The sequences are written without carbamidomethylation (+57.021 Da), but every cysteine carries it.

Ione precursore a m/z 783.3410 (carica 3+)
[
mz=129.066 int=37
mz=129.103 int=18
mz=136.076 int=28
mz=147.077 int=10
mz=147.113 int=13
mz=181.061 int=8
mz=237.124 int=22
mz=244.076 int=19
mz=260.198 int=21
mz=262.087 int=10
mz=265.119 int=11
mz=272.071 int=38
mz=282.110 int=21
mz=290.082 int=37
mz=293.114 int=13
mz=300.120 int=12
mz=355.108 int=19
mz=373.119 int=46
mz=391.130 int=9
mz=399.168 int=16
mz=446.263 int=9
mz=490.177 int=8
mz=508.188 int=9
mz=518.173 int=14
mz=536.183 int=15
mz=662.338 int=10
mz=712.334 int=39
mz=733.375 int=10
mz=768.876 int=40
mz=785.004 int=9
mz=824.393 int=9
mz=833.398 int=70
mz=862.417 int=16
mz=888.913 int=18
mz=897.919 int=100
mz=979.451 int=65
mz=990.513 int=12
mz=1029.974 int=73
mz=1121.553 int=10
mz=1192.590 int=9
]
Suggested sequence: ECTYEEICAAMKEASEGELK - near certain
Modifications: only the fixed ones
Monoisotopic mass: 2347.0018 Da
Precursor error: -0.3 ppm
Share of listed intensity explained: 81%
Bond coverage: 15 of 19
Fragment ions:
[
mz=129.066 int=37 [unknown]
mz=129.103 int=18 [y1-H2O]
mz=136.076 int=28 [immonium Y]
mz=147.077 int=10 [unknown]
mz=147.113 int=13 [y1]
mz=181.061 int=8 [unknown]
mz=237.124 int=22 [internal TY-CO]
mz=244.076 int=19 [unknown]
mz=260.198 int=21 [y2]
mz=262.087 int=10 [a2]
mz=265.119 int=11 [internal TY]
mz=272.071 int=38 [b2-H2O]
mz=282.110 int=21 [unknown]
mz=290.082 int=37 [b2]
mz=293.114 int=13 [internal YE]
mz=300.120 int=12 [unknown]
mz=355.108 int=19 [unknown]
mz=373.119 int=46 [b3-H2O]
mz=391.130 int=9 [b3]
mz=399.168 int=16 [unknown]
mz=446.263 int=9 [y4]
mz=490.177 int=8 [unknown]
mz=508.188 int=9 [unknown]
mz=518.173 int=14 [unknown]
mz=536.183 int=15 [b4-H2O]
mz=662.338 int=10 [y6]
mz=712.334 int=39 [y13 2+]
mz=733.375 int=10 [y7]
mz=768.876 int=40 [y14 2+]
mz=785.004 int=9 [unknown]
mz=824.393 int=9 [y15-H2O 2+]
mz=833.398 int=70 [y15 2+]
mz=862.417 int=16 [y8]
mz=888.913 int=18 [y16-H2O 2+]
mz=897.919 int=100 [y16 2+]
mz=979.451 int=65 [y17 2+]
mz=990.513 int=12 [y9]
mz=1029.974 int=73 [y18 2+]
mz=1121.553 int=10 [y10]
mz=1192.590 int=9 [y11]
]

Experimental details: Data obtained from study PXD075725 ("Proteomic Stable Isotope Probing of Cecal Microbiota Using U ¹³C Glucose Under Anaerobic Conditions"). Proteins extracted from anaerobic cultures, FASP trypsin digestion (30 kDa filters), desalted; 1 µg peptides on XSelect CSH C18 nanoLC, 90 min gradient, Orbitrap Fusion DDA, HCD MS2 at 30,000 resolution, 5 m/z isolation window. Sample conditions: organism: mouse cecal microbiota; treatment: 100% U-13C glucose labelling; medium: deoxygenated M9 medium with 0.3 g/L sodium thioglycolate; setting: anaerobic incubation. The proteins underwent trypsin digestion. The fragmentation method was HCD, and the measurements were made on Orbitrap Fusion Lumos.